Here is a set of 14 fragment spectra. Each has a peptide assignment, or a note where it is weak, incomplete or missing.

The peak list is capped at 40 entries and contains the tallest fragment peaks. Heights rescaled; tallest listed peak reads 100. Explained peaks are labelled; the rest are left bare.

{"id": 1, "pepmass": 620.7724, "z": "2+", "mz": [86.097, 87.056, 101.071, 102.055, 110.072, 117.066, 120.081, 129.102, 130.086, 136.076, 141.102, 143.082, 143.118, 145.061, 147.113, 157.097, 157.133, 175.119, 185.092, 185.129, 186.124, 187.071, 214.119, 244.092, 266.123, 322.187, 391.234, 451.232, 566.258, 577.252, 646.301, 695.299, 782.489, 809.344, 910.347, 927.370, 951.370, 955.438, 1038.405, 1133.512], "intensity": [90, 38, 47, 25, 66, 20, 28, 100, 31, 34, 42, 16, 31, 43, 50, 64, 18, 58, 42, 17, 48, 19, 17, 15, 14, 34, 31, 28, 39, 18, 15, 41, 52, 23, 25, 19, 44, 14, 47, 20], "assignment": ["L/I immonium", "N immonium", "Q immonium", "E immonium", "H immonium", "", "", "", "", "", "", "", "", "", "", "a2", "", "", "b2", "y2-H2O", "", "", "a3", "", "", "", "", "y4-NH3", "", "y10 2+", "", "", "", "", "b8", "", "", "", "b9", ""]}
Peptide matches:
  SPGENC(cam)QHQLA - moderate

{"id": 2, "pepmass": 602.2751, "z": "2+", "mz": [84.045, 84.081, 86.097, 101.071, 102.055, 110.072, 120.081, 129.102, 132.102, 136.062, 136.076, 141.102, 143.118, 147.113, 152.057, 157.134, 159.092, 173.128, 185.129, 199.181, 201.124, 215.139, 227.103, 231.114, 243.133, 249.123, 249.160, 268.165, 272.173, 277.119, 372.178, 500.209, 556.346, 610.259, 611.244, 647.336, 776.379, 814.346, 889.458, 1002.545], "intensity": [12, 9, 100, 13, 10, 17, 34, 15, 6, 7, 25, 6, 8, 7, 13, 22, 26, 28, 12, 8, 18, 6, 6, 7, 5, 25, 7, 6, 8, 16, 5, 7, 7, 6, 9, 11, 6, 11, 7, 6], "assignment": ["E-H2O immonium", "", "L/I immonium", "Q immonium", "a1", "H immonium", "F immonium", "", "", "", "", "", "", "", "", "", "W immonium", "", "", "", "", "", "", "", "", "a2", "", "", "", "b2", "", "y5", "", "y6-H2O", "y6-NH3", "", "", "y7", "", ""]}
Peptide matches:
  EFLWQEGHSA - moderate

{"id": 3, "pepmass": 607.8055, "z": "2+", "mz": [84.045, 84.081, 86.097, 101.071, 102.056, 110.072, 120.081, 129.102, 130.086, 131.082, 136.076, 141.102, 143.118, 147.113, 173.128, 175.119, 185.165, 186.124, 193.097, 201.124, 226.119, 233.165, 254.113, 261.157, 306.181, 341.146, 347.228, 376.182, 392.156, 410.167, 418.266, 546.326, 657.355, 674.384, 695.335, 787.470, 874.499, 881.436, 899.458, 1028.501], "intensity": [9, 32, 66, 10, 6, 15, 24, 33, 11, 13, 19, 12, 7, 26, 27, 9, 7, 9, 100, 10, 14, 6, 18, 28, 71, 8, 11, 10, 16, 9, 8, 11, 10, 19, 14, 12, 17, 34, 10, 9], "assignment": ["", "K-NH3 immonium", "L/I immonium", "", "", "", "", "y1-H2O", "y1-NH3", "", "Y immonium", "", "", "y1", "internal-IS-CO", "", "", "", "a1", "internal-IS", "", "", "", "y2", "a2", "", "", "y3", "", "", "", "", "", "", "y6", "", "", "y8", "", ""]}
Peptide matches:
  (cam)-YISVGYVDNK - moderate

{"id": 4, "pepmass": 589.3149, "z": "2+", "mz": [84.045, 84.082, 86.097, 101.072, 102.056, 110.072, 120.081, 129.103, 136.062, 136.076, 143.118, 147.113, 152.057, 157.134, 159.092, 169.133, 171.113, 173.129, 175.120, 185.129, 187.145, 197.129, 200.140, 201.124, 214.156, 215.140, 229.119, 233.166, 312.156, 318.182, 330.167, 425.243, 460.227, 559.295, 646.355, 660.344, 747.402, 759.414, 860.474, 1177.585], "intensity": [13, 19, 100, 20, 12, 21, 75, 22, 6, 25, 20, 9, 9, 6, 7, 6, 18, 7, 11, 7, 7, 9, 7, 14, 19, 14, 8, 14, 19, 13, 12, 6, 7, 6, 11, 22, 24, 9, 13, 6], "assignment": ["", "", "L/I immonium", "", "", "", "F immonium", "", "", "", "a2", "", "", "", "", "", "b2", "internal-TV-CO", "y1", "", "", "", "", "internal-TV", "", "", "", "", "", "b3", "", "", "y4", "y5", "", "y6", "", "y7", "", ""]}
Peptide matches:
  LGFTVTVGNNR - high

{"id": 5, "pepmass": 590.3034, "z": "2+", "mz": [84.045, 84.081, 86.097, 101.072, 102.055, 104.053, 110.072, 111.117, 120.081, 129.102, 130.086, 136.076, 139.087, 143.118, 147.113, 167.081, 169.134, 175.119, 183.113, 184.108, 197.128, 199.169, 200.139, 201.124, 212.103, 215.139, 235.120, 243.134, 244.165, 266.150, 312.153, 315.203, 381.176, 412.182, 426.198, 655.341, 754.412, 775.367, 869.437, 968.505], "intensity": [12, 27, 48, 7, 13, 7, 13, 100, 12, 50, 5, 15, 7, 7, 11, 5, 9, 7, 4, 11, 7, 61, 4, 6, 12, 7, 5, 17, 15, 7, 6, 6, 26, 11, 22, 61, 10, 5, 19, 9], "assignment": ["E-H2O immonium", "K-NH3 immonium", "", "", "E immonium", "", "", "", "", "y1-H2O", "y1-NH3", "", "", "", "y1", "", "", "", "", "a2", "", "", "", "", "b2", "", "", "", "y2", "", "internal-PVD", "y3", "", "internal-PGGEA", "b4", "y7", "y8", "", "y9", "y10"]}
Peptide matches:
  (cam)-GPVDVPGGEAPK - moderate

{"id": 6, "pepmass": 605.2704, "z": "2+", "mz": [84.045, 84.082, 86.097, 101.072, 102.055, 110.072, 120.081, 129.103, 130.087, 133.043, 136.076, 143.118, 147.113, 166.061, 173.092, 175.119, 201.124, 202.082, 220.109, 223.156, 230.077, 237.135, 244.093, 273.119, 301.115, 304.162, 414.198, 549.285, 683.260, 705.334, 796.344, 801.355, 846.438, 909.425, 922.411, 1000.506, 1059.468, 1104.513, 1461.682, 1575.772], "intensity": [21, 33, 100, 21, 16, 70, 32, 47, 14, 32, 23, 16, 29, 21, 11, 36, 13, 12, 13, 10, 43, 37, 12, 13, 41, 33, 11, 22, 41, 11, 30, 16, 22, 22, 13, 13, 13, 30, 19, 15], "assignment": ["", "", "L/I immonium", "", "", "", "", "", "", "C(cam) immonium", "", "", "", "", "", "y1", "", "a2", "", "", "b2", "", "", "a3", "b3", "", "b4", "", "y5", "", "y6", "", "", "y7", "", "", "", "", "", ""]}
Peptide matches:
  (cam)-DGALIC(cam)TSC(cam)R - moderate
  D(cam)GALIC(cam)TSC(cam)R - very low
Positional isomers that this scan does not fully resolve.

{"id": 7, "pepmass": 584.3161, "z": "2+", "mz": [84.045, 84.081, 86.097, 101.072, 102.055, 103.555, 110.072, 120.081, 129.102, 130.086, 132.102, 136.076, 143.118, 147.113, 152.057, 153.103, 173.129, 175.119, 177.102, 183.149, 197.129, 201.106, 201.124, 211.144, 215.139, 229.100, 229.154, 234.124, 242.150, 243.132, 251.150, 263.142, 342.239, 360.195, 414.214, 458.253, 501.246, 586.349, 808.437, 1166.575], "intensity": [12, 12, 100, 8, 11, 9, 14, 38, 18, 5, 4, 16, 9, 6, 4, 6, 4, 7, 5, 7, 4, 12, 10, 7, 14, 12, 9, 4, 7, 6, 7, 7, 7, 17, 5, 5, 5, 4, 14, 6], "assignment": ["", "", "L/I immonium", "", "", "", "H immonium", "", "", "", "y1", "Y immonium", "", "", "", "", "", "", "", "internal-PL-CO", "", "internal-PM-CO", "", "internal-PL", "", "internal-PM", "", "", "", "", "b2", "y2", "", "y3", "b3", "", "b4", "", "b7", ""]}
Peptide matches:
  IHYSPPLPML - very high
Termini: one end was not made by the enzyme

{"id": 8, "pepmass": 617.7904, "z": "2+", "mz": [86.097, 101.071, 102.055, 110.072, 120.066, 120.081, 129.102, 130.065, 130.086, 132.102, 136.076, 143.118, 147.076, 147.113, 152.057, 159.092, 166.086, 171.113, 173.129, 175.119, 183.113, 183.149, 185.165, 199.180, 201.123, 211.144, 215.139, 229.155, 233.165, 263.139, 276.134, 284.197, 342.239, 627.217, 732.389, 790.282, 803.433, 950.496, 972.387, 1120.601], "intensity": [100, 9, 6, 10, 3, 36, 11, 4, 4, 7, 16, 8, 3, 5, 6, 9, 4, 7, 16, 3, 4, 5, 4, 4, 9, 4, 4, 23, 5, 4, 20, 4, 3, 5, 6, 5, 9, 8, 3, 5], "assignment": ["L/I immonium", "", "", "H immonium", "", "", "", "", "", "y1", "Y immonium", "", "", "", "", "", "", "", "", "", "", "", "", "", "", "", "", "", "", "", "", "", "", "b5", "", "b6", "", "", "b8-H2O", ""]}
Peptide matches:
  DC(cam)HDVYISLI - low

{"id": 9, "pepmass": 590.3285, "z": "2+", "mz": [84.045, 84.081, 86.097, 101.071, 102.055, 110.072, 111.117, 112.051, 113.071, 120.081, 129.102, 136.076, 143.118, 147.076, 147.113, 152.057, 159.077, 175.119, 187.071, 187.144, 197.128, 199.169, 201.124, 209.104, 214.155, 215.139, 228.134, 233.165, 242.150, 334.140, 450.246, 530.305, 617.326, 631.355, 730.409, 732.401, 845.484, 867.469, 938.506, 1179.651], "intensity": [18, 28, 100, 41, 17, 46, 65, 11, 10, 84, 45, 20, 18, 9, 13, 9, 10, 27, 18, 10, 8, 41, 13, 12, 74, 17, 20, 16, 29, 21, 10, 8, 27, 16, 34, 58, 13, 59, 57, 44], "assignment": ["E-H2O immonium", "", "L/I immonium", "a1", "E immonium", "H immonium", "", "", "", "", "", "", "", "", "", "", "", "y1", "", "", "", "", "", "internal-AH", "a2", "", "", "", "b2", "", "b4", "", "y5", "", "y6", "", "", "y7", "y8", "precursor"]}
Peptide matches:
  (cam)-ALAHLLEAER - low

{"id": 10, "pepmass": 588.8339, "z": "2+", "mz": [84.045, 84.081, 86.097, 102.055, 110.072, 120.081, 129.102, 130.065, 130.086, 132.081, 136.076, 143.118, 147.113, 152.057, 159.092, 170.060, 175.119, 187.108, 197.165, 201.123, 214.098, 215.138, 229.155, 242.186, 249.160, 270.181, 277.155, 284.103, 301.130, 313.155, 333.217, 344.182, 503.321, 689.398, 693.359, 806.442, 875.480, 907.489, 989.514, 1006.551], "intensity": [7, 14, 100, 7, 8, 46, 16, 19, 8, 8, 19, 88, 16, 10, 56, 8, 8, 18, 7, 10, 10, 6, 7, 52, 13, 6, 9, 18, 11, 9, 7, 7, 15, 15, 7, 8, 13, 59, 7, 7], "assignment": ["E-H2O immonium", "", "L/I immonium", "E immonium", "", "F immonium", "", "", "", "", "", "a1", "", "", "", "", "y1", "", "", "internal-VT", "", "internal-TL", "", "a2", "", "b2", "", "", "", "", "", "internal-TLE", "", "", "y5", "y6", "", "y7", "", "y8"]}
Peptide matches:
  (cam)-LVTLEEFLR - moderate

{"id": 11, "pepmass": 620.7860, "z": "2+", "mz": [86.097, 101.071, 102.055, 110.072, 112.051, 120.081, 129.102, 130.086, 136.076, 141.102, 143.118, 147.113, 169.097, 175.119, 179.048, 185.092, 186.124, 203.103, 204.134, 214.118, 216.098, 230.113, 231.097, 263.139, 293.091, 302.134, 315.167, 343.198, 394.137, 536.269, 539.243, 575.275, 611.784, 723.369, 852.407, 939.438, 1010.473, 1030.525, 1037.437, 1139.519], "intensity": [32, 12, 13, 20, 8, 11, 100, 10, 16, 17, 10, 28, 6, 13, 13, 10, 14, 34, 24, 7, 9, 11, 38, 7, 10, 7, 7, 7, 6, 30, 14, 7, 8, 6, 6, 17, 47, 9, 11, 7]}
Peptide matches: no peptide assigned

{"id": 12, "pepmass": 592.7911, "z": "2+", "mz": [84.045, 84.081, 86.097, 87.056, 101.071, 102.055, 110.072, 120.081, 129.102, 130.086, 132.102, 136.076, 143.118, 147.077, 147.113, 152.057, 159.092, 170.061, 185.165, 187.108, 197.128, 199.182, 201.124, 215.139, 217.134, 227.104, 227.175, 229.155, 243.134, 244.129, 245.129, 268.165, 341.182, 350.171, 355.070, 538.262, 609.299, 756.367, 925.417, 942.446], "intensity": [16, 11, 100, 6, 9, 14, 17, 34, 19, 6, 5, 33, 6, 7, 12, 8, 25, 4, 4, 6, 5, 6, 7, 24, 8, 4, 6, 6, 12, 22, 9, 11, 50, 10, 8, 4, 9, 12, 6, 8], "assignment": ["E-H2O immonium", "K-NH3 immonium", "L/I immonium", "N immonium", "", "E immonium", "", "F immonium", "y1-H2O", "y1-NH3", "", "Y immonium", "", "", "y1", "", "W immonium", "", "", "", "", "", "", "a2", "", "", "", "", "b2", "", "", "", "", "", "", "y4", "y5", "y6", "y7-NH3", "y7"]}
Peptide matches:
  LEWFANNYK - very high
Termini: one end was not made by the enzyme

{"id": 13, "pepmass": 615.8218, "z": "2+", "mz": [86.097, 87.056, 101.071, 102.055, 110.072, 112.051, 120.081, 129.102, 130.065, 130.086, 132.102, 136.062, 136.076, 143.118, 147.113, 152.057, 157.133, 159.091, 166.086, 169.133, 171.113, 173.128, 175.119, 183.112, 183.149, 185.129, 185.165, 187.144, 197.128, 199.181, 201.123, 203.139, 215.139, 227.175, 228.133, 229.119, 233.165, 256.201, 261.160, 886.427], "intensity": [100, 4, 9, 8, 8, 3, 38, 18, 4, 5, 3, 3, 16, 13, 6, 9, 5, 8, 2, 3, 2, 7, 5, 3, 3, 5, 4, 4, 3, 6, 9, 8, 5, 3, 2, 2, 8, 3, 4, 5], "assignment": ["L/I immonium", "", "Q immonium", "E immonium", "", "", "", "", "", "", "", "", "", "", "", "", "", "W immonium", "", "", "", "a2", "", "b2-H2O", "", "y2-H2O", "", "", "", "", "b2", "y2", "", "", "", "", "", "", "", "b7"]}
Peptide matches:
  VTEELWQAALA - low

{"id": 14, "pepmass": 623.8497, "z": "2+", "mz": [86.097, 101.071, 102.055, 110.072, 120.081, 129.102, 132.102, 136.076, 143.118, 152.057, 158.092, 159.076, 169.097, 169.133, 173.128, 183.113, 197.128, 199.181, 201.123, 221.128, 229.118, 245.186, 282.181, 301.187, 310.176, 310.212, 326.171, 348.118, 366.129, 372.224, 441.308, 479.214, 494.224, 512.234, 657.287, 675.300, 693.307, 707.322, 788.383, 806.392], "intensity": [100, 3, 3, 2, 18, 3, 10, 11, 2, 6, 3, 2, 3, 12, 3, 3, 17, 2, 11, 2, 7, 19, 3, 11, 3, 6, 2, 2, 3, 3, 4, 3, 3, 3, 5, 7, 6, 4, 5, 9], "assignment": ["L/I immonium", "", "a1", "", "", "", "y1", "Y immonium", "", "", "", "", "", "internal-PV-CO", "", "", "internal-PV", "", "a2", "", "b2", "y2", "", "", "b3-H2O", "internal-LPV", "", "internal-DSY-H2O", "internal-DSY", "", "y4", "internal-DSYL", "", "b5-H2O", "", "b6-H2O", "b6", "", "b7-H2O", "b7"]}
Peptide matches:
  EVVDSYLPVIL - very high
Termini: one end was not made by the enzyme

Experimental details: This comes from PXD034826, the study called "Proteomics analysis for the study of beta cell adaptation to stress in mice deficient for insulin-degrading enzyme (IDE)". The sample analysed here came from Mus musculus. The digest was prepared with trypsin. Acquired on timsTOF. Multiply charged fragments may be listed at their singly charged m/z, since the data were charge-deconvoluted.